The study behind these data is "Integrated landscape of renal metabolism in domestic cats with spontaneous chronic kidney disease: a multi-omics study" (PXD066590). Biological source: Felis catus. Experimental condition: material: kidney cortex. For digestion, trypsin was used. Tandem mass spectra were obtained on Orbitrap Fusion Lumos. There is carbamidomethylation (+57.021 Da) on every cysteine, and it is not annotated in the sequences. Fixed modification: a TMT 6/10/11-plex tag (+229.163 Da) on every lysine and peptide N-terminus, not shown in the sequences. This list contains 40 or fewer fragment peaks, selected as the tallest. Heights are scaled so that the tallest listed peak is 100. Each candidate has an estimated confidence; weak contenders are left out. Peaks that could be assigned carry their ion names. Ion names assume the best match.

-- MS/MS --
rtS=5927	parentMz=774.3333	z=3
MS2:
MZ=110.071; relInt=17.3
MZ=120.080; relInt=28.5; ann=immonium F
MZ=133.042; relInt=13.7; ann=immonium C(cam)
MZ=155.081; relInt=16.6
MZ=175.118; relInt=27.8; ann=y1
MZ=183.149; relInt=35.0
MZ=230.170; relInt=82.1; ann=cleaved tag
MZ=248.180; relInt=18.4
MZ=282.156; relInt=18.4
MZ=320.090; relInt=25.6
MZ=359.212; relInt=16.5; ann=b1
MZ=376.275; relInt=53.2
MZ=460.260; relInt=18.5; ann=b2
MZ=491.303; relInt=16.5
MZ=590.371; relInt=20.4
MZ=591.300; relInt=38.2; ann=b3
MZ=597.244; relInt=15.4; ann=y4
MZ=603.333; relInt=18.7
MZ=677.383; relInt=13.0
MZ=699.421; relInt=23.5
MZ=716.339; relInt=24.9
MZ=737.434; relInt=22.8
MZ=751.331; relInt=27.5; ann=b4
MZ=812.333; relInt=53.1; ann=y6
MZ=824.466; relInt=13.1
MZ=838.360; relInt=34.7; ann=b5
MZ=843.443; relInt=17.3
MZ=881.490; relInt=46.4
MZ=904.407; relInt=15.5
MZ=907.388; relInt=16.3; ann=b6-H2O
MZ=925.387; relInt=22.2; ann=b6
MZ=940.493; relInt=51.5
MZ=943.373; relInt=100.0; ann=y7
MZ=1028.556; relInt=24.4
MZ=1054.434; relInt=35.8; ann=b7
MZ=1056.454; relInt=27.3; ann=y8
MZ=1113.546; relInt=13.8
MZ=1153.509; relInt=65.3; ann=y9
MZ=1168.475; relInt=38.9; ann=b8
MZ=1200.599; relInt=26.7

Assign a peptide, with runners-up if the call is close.
ETMCSSENPIMSQCFDR
Match probability: 0.99
Not ruled out: -

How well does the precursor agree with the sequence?
Computed m/z 774.3338, giving -0.6 ppm error.

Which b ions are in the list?
b1, b2, b3, b4, b5, b6, b7 and b8.

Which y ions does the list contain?
y1, y4, y6, y7, y8 and y9.

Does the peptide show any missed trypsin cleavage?
The peptide contains none.